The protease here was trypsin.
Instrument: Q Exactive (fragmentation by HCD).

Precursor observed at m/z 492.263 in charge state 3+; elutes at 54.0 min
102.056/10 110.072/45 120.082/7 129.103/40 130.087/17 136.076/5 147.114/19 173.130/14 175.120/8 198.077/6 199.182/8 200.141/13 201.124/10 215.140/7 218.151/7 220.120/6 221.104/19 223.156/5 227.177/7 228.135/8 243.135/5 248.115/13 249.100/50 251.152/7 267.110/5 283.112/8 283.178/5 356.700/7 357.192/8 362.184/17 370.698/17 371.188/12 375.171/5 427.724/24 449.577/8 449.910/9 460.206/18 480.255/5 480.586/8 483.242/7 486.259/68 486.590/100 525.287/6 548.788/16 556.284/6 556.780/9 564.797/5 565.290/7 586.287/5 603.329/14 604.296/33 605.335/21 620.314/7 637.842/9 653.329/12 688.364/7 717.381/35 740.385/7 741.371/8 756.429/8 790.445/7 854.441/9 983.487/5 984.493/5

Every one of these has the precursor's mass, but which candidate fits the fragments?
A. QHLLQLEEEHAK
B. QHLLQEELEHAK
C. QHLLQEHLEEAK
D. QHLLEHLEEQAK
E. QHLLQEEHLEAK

D fits best. Series b and y, matched ions: 5 for A, 5 for B, 6 for C, 10 for D and 6 for E.

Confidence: very strong
Assignments: 102.056 [imm(E)], 110.072 [imm(H)], 129.103 [y1-H2O], 130.087 [y1-NH3], 147.114 [y1], 199.182 [LL-CO internal], 200.141 [y2-H2O], 201.124 [y2-NH3], 215.140 [LE-CO internal], 218.151 [y2], 223.156 [HL-CO internal], 227.177 [LL internal], 243.135 [LE internal], 248.115 [b2-H2O], 249.100 [b2-NH3], 251.152 [HL internal], 267.110 [EH internal], 362.184 [b3-NH3], 370.698 [b6-H2O^2], 371.188 [b6-NH3^2], 427.724 [y7^2], 449.577 [y11^3], 449.910 [y11^3+i], 483.242 [y8-H2O^2], 486.259 [prec-H2O^3], 486.590 [prec-NH3^3], 548.788 [y9^2], 556.284 [b9-H2O^2], 556.780 [b9-NH3^2], 565.290 [b9^2], 586.287 [y5-H2O], 603.329 [b5-H2O], 604.296 [y5], 605.335 [y10^2], 620.314 [b10-H2O^2], 717.381 [y6], 740.385 [b6-H2O], 741.371 [b6-NH3], 854.441 [y7], 983.487 [y8], 984.493 [y8+i]